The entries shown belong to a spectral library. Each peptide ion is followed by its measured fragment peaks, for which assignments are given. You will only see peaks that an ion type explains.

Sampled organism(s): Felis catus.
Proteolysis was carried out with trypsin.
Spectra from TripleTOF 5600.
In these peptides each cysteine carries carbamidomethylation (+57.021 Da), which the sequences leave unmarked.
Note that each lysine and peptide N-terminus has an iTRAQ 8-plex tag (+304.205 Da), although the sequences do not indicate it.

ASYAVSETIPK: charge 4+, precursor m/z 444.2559
> 136.077 = 999 = Imm-Y
> 376.253 = 566 = b1
> 446.269 = 140 = y5^2
> 451.311 = 934 = y1
> 463.276 = 307 = b2
> 548.381 = 528 = y2
> 608.333 = 121 = b3-H2O
> 626.356 = 408 = b3
> 679.374 = 132 = b4-H2O
> 697.380 = 564 = b4
> 796.457 = 227 = b5
Confidence in the match: 99%

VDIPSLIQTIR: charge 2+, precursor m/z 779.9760
> 175.119 = 390 = y1
> 305.210 = 231 = whole tag
> 404.288 = 295 = b1
> 500.286 = 121 = y4-NH3
> 519.304 = 999 = b2
> 632.385 = 416 = b3
> 816.469 = 95 = b5
> 910.519 = 94 = y8-NH3
> 911.556 = 114 = b6-H2O
> 927.571 = 717 = y8
> 1040.655 = 801 = y9
> 1042.631 = 106 = b7
> 1155.671 = 190 = y10
> 1254.719 = 238 = b9-NH3
Confidence in the match: 99%